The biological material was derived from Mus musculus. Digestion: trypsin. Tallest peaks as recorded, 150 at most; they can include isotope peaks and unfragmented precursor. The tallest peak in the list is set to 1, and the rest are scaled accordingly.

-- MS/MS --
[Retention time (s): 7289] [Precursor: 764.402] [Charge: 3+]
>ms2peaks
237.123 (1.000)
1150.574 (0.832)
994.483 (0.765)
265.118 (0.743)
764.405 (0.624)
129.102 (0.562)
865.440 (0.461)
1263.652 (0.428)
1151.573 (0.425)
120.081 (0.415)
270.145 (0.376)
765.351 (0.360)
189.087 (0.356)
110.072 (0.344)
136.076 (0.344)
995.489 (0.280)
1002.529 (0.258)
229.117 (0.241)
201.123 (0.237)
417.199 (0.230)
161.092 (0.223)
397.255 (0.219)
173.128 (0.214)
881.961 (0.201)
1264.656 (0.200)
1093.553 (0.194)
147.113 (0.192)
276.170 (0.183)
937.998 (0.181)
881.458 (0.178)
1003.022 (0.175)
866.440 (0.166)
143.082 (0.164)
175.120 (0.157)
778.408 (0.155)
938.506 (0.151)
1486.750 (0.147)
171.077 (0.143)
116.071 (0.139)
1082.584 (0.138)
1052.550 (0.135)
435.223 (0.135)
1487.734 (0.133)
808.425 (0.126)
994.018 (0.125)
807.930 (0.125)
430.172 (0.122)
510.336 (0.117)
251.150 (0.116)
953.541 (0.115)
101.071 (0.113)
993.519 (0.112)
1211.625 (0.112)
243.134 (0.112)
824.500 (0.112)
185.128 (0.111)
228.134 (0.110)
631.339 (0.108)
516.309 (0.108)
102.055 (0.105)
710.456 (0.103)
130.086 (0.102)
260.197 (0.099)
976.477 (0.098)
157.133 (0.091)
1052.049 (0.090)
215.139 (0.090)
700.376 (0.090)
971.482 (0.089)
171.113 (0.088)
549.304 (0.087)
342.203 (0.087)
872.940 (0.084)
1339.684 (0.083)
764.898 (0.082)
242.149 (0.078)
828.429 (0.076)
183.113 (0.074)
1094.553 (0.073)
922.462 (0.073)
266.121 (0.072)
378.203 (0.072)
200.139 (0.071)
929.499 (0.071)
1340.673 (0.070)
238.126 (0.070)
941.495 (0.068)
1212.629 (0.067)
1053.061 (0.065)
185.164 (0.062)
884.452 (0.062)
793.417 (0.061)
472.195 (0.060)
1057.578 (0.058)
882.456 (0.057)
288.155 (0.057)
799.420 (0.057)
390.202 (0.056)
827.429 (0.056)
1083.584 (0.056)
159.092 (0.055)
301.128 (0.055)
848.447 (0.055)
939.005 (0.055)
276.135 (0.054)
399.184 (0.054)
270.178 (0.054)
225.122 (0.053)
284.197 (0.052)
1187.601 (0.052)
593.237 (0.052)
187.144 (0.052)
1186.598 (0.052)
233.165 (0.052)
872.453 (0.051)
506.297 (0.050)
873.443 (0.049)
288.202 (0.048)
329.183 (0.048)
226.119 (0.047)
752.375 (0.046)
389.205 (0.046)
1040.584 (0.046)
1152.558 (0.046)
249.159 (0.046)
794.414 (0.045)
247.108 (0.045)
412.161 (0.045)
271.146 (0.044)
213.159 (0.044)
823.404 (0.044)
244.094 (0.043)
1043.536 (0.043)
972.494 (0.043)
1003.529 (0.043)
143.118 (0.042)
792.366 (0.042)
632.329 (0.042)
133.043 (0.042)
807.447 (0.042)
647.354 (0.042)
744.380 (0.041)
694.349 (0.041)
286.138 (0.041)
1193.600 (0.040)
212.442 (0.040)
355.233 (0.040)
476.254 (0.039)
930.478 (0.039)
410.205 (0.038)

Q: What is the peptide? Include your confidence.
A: STVEIFKFQEEENSLLHLK, probability 0.99

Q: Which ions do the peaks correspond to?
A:
- 764.405: precursor^3
- 129.102: y1-H2O
- 120.081: F immonium
- 270.145: b3-H2O
- 189.087: b2
- 110.072: H immonium
- 1002.529: y16^2
- 417.199: b4
- 161.092: a2
- 397.255: y3
- 881.961: y14^2 M+1
- 147.113: y1
- 937.998: y15^2
- 881.458: y14^2
- 1003.022: y16^2 M+1
- 938.506: y15^2 M+1
- 1486.750: y12
- 171.077: b2-H2O
- 1082.584: y9
- 1052.550: y17^2 M+1
- 808.425: y13^2 M+1
- 994.018: y16-H2O^2 M+1
- 807.930: y13^2
- 510.336: y4
- 953.541: y8
- 101.071: Q immonium
- 993.519: y16-H2O^2
- 1211.625: y10
- 824.500: y7
- 102.055: E immonium
- 710.456: y6
- 130.086: y1-NH3
- 260.197: y2
- 1052.049: y17^2
- 342.203: internal VEI
- 872.940: y14-NH3^2
- 1339.684: y11
- 929.499: y15-NH3^2
- 1212.629: y10 M+1
- 1053.061: y17^2 M+2
- 882.456: y14^2 M+2
- 288.155: b3
- 799.420: y13-NH3^2
- 390.202: internal EIF
- 1083.584: y9 M+1
- 939.005: y15^2 M+2
- 399.184: b4-H2O
- 872.453: y14-H2O^2
- 873.443: y14-NH3^2 M+1
- 389.205: a4
- 271.146: b3-H2O M+1
- 1043.536: y17-NH3^2
- 1003.529: y16^2 M+2

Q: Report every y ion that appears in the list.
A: y1, y2, y3, y4, y6, y7, y8, y9, y10, y11, y12, y13, y14, y15, y16 and y17.